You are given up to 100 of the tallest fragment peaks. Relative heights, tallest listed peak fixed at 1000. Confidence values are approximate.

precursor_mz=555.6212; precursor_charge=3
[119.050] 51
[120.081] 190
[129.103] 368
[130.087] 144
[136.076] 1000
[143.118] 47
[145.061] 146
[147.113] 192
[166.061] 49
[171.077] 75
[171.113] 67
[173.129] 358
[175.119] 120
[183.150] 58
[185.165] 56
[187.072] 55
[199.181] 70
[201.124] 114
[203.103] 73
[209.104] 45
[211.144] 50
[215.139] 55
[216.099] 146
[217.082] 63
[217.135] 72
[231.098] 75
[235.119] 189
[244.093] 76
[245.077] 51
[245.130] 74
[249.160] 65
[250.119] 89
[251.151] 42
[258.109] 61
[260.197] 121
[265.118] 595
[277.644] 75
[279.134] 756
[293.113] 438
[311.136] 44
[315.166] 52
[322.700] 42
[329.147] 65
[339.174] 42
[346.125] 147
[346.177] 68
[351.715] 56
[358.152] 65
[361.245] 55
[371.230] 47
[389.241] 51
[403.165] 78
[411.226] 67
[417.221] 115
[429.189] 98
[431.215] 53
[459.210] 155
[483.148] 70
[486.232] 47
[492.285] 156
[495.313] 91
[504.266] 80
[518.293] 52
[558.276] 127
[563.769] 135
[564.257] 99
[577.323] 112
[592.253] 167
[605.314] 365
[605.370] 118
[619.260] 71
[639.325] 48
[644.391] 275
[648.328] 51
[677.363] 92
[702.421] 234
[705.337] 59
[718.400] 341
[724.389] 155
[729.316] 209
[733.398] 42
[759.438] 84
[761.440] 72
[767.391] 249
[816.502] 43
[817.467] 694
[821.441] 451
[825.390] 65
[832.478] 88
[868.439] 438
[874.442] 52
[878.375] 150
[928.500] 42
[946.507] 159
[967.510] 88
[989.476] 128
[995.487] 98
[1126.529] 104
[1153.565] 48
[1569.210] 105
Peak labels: y1 at 147.113; y3 at 361.245; y4 at 492.285; y5 at 605.370; y6 at 702.421; y6²⁺ at 351.715; y7 at 759.438; b3 at 358.152; b4 at 429.189; b5 at 592.253; b6 at 705.337; y1-H2O at 129.103; y1-NH3 at 130.087; a5 at 564.257; imm(Y) at 136.076
Candidate peptides:
1. YGHAYISNGPIMLTK [0.98]
Theoretical neutral mass: 1663.8392 Da | Explained intensity: 21% | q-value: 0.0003 | Precursor neutral mass: 1663.842 Da | Order not shown by the fragments: Y1-H3, S7-N8, L13-T14
Probably co-isolated: SGAVIPHVYAAGEVTGGVHGANR, 4+, precursor 555.54. Ions: b2 at 145.061; y1 at 175.119; b3 at 216.099; b4 at 315.166; y4 at 417.221; y8 at 767.391; y9 at 868.439; y10 at 967.510; y12 at 1153.565

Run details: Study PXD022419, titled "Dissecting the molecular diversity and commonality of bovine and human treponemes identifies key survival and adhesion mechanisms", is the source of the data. Conditions of this sample: organism: Treponema phagedenis; material: cell pellet. Enzyme used for proteolysis: trypsin. Note that the instrument was Q Exactive.